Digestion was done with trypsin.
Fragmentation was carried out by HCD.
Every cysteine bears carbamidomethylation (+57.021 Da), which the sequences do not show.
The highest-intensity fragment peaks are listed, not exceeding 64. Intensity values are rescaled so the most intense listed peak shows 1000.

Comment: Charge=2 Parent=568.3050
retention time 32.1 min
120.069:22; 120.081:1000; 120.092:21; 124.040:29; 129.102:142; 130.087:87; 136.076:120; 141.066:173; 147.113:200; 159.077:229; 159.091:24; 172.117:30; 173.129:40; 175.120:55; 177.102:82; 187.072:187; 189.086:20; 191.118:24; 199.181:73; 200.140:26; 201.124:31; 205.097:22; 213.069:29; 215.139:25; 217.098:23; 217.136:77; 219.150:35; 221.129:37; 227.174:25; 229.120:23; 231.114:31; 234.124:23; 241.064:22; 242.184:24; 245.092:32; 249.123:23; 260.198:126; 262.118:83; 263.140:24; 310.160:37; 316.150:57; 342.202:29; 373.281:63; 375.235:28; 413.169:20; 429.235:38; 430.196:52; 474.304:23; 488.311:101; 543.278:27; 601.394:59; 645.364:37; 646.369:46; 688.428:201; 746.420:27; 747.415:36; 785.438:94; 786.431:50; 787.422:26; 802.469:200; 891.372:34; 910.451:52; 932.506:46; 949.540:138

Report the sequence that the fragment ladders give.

The neutral mass is 1134.595 Da for the 2+ precursor at m/z 568.3050.

The y-ion series, read from the C-terminus, with a start of 19.018 (water plus a proton):
y1 147.113: +128.095 = K
y2 260.198: +113.085 = L/I
y3 373.281: +113.083 = L/I
y4 488.311: +115.030 = D
y5 601.394: +113.083 = L/I
y6 688.428: +87.034 = S
y7 802.469: +114.041 = N
y8 949.540: +147.071 = F
Step from the last y ion to MH+: 186.06 = possibly W, or A + D, or E + G

Reading, N- to C-terminus: [186.06 Da]FNSLDLLK (unresolved stretches are given as masses). I and L are not distinguished.

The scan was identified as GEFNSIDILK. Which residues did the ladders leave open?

186.06 = GE (calculated 186.064)
Total: 1134.592 Da calculated, 1134.595 Da from the precursor.

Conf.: 0.99
Peak identities: [(120.081, "Imm-F"), (129.102, "y1-H2O+"), (130.087, "y1-NH3+"), (147.113, "y1+"), (159.077, "a2+"), (173.129, "int. SI-CO"), (187.072, "b2+"), (199.181, "int. IL-CO"), (201.124, "int. SI"), (227.174, "int. IL"), (229.120, "int. ID"), (234.124, "int. FN-CO"), (260.198, "y2+"), (262.118, "int. FN"), (316.150, "int. SID"), (342.202, "int. IDI"), (373.281, "y3+"), (429.235, "int. SIDI"), (430.196, "int. NSID"), (488.311, "y4+"), (601.394, "y5+"), (688.428, "y6+"), (785.438, "y7-NH3+"), (802.469, "y7+"), (932.506, "y8-NH3+"), (949.540, "y8+")]